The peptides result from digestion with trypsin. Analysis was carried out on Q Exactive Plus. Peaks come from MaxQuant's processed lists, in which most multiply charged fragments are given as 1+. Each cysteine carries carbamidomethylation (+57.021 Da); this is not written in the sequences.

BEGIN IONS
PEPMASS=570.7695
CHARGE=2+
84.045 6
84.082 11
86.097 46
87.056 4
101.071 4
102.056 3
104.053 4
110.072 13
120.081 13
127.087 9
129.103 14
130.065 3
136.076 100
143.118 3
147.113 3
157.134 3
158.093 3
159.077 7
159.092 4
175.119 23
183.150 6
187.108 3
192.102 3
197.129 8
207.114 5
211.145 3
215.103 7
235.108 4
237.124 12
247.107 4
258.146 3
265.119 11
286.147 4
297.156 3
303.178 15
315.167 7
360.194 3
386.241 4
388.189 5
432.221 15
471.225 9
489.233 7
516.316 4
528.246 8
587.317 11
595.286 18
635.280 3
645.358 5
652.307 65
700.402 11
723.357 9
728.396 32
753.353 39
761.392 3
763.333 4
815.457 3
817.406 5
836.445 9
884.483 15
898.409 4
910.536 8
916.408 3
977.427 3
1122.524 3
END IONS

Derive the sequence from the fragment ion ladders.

The precursor sits at m/z 570.7695 with charge 2+, so the neutral mass is 1139.524 Da.

y series | from C-terminus | start H2O + H+ (19.018):
y1 175.119: +156.101 = R
y2 303.178: +128.059 = Q
y3 432.221: +129.043 = E
y4 595.286: +163.065 = Y
y5 652.307: +57.021 = G
y6 753.353: +101.046 = T
y7 916.408: +163.055 = Y
The last y ion falls 224.12 short of MH+, which corresponds to a stretch that the mass alone does not identify

b series, reading in from the N-terminus, initial value a proton (1.007):
b 388.189: +387.182 = a stretch that the mass alone does not identify
b 489.233: +101.044 = T

The steps fix <224.12>YTGYEQR, where a mass stands for residues that they leave open.

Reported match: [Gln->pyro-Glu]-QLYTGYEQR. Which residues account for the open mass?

[Gln->pyro-Glu]-QL accounts for the 224.12 gap (calc. 224.116).
Calculated mass 1139.525 Da; observed 1139.524 Da.

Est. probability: 99%
Annotation:
175.119,y1
303.178,y2
432.221,y3
595.286,y4
652.307,y5
753.353,y6
916.408,y7
388.189,b3
489.233,b4
158.093,y1-NH3
286.147,y2-NH3
635.280,y5-NH3
898.409,y7-H2O
207.114,b2-H2O
471.225,b4-H2O
528.246,b5-H2O
84.045,a1
197.129,a2
360.194,a3
159.077,internal TG
237.124,internal YT-CO
247.107,internal YT-H2O
265.119,internal YT
86.097,imm(L/I)
101.071,imm(Q)
102.056,imm(E)
136.076,imm(Y)